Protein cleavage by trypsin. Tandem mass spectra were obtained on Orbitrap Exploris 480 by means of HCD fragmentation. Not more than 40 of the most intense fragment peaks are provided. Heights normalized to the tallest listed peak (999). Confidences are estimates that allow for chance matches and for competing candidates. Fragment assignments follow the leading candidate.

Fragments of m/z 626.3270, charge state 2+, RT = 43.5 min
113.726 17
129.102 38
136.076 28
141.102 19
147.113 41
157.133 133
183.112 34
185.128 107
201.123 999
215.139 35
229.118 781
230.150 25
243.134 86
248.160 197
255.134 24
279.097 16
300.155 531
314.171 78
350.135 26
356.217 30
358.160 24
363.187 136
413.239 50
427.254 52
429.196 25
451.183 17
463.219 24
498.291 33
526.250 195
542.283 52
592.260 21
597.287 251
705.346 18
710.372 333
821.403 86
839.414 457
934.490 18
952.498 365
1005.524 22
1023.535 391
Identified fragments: 147.113 -> y1 +K | 248.160 -> y2 +T | 363.187 -> y3 +D | 526.250 -> y4 +Y | 597.287 -> y5 +A | 710.372 -> y6 +L | 839.414 -> y7 +E | 952.498 -> y8 +L | 1023.535 -> y9 +A | 229.118 -> b2 +DL | 300.155 -> b3 +A | 413.239 -> b4 +L | 542.283 -> b5 +E | 129.102 -> y1-H2O | 230.150 -> y2-H2O | 821.403 -> y7-H2O | 934.490 -> y8-H2O | 1005.524 -> y9-H2O | 201.123 -> a2 | 157.133 -> int LA-CO | 185.128 -> int LA | 215.139 -> int LE-CO | 243.134 -> int LE | 279.097 -> int YD | 314.171 -> int ALE | 350.135 -> int AYD | 356.217 -> int LEL | 427.254 -> int LALE | 451.183 -> int AYDT | 463.219 -> int LAYD | 136.076 -> imm. Y
Putative IDs:
1) DLALELAYDTK (prob. 99%)
Mods: none; Chemical formula: C56H90N12O20; Calculated monoisotopic mass: 1250.6394 Da; Precursor error: +0.0 ppm; Bonds covered: 9 of 10; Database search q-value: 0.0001; Organism: Streptomyces albidoflavus; Order not fixed by the main ion series: D1-L2